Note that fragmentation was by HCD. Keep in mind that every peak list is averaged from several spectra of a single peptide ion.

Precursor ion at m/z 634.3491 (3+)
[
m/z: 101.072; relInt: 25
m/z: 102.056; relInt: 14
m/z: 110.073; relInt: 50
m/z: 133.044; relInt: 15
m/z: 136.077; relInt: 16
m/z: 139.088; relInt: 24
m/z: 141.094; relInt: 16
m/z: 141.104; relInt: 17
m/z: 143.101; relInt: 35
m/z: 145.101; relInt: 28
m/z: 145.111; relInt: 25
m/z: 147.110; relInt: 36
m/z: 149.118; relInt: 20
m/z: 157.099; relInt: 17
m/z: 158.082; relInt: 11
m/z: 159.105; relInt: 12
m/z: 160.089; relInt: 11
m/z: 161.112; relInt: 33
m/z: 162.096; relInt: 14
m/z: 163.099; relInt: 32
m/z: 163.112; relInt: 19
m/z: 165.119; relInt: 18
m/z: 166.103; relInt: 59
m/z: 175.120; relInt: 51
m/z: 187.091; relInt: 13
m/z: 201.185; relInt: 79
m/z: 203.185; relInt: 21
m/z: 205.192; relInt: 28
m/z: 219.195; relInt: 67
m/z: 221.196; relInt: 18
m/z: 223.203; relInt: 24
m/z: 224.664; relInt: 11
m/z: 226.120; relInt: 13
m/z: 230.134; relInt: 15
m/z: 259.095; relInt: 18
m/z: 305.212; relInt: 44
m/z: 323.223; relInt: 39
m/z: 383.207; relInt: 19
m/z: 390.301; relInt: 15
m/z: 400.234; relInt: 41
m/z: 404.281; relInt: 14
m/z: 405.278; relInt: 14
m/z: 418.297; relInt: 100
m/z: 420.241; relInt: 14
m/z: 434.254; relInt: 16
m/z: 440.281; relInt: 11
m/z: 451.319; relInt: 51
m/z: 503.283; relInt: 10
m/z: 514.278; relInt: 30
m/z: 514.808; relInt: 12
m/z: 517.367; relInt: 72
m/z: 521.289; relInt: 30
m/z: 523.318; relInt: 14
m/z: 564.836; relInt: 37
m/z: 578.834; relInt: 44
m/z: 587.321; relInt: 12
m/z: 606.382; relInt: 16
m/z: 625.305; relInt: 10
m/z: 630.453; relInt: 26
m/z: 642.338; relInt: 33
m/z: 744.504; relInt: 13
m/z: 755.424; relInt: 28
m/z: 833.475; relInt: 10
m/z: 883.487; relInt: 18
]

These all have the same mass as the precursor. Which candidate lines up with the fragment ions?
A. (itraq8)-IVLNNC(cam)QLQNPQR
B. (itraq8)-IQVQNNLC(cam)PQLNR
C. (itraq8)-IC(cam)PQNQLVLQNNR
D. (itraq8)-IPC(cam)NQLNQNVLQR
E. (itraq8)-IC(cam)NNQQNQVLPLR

(A)
Matching the b and y ions to the spectrum gives 10 for A, 2 for B, 2 for C, 2 for D and 2 for E.

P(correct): 0.99
Matched peaks: b1 = 418.297, b2 = 517.367, y1 = 175.120, cleaved tag = 305.212, y3 = 400.234, y5 = 642.338, y4 = 514.278, y6 = 755.424, b3 = 630.453, immonium Q = 101.072, y3-NH3 = 383.207, y7 = 883.487, immonium C(cam) = 133.044, a1 = 390.301, b4 = 744.504, y5-NH3 = 625.305